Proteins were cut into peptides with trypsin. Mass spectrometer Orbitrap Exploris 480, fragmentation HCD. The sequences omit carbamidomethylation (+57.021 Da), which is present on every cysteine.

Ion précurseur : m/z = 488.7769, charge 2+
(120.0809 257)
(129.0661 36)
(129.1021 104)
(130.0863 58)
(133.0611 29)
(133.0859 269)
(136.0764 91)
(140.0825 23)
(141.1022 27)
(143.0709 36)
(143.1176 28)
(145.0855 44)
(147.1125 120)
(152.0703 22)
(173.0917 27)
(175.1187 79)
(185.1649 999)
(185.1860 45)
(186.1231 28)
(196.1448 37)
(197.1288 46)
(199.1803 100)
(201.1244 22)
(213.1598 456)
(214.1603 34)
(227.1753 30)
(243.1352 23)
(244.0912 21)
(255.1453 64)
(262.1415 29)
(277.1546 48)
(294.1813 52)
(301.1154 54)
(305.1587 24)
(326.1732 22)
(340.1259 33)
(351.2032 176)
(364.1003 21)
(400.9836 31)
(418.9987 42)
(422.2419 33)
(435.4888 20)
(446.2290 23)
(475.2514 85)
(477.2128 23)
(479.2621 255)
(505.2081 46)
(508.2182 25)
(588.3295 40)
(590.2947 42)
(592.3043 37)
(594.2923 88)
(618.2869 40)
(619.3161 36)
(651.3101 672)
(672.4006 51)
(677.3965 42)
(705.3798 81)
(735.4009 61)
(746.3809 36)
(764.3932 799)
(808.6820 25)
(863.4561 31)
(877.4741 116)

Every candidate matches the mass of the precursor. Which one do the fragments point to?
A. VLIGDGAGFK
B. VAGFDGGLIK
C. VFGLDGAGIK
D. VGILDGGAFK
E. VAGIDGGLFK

Choose A, VLIGDGAGFK. b and y ions matched: 10 for A, 2 for B, 2 for C, 6 for D and 3 for E.

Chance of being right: 99%
Peak identities: 147.1125 (y1); 294.1813 (y2); 351.2032 (y3); 422.2419 (y4); 479.2621 (y5); 594.2923 (y6); 651.3101 (y7); 764.3932 (y8); 877.4741 (y9); 213.1598 (b2); 129.1021 (y1-H2O); 130.0863 (y1-NH3); 277.1546 (y2-NH3); 746.3809 (y8-H2O); 185.1649 (a2); 129.0661 (internal-GA); 199.1803 (internal-LI-CO); 227.1753 (internal-LI); 244.0912 (internal-DGA); 301.1154 (internal-GDGA); 120.0809 (immonium F)